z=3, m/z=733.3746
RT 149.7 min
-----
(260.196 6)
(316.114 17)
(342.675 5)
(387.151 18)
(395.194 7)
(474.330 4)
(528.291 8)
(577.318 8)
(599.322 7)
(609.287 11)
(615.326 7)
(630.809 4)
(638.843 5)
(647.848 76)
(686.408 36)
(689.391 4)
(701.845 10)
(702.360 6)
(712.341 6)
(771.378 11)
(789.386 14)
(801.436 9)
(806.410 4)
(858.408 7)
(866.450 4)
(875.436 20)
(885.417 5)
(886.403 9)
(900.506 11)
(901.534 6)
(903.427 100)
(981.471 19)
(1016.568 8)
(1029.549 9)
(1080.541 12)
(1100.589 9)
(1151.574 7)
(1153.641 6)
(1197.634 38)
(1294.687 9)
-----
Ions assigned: 260.196 = y2, 474.330 = y4, 686.408 = y6, 801.436 = y7, 900.506 = y8, 1029.549 = y9, 1100.589 = y10, 1197.634 = y11, 599.322 = y11^2+, 1294.687 = y12, 647.848 = y12^2+, 528.291 = b5, 615.326 = b6, 702.360 = b7, 789.386 = b8, 395.194 = b8^2+, 903.427 = b9, 638.843 = y12-H2O^2+, 342.675 = b7-H2O^2+, 771.378 = b8-H2O, 885.417 = b9-H2O, 886.403 = b9-NH3, 875.436 = a9, 609.287 = int PPAEVD
Proposed peptide: RVNSASSSNPPAEVDPDTILK with an M+1 precursor
How sure: 0.90
Elemental formula: C92H153N27O35
Theoretical neutral mass: 2196.1022 Da
Protein match: Polymerase delta-interacting protein 3 (POLDIP3, Q9BY77)
Location: 380-400
Measured neutral mass: 2197.102 Da (M+1 peak)
Residues whose order the peaks leave open: R1-A5, P16-D17, T18-I19, L20-K21

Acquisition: The sample comes from Homo sapiens. Conditions of this sample: material: cell lysate tryptic digest; method: 1D RP UHPLC-MS/MS, 480 min gradient. Digested with trypsin. Fragmentation was done with HCD.